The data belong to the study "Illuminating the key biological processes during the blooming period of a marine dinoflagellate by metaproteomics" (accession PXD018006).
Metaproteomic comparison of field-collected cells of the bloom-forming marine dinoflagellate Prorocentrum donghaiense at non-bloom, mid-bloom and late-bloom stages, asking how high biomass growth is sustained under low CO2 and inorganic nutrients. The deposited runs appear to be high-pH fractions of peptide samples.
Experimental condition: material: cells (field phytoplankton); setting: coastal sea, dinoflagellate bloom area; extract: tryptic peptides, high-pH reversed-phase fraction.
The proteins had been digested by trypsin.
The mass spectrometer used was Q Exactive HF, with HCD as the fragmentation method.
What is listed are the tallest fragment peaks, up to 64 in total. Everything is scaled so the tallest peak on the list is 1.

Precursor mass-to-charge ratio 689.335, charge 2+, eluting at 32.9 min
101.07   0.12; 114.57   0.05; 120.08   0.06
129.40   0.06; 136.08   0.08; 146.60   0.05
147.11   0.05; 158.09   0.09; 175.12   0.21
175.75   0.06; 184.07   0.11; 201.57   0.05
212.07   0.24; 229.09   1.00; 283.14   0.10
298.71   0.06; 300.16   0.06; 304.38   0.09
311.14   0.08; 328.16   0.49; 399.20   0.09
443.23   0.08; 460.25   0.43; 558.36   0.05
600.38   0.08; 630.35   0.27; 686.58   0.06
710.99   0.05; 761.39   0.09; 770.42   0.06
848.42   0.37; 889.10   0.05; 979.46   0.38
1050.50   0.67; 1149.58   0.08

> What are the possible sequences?
1) NNVAMSMGLPTSR 99%

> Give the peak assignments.
175.12 -> y1+ | 460.25 -> y4+ | 630.35 -> y6+ | 761.39 -> y7+ | 848.42 -> y8+ | 979.46 -> y9+ | 1050.50 -> y10+ | 1149.58 -> y11+ | 229.09 -> b2+ | 328.16 -> b3+ | 399.20 -> b4+ | 158.09 -> y1-NH3+ | 443.23 -> y4-NH3+ | 212.07 -> b2-NH3+ | 311.14 -> b3-NH3+